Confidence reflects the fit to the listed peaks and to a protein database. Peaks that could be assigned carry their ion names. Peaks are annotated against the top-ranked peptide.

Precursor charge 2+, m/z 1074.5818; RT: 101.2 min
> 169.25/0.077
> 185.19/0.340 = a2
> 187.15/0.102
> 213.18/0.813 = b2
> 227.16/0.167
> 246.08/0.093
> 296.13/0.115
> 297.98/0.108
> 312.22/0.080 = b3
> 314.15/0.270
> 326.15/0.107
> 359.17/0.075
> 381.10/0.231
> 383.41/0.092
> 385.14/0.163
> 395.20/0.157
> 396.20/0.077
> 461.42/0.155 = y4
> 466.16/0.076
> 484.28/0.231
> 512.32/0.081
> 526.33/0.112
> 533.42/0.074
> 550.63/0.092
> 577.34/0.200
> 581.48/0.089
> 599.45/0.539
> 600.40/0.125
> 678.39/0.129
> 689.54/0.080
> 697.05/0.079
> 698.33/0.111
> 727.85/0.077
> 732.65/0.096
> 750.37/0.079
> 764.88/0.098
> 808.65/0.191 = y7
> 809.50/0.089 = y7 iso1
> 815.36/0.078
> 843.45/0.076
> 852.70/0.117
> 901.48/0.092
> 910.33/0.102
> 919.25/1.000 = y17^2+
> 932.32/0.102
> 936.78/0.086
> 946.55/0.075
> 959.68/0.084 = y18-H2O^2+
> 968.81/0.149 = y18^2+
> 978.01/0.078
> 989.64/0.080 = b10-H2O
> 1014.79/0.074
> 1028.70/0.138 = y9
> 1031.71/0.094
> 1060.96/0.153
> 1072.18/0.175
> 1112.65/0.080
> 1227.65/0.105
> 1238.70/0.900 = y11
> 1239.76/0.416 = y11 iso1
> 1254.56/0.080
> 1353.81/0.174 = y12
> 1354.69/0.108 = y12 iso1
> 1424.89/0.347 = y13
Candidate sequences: {"IVVPESVADPLGYYLANTVK": 0.90}
Mods: none; Calculated monoisotopic mass: 2147.1514 Da; Bond coverage: 8 of 19; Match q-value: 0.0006; Neutral mass: 2147.149 Da

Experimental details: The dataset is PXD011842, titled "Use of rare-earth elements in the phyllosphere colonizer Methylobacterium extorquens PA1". Species sampled: Methylorubrum extorquens PA1. Recorded for this sample: strain: PA1; material: bacterial cells. The digestion used trypsin. Instrument: Orbitrap Fusion; fragmentation: HCD. Fragments were measured at unit resolution, so match them within 0.5 m/z.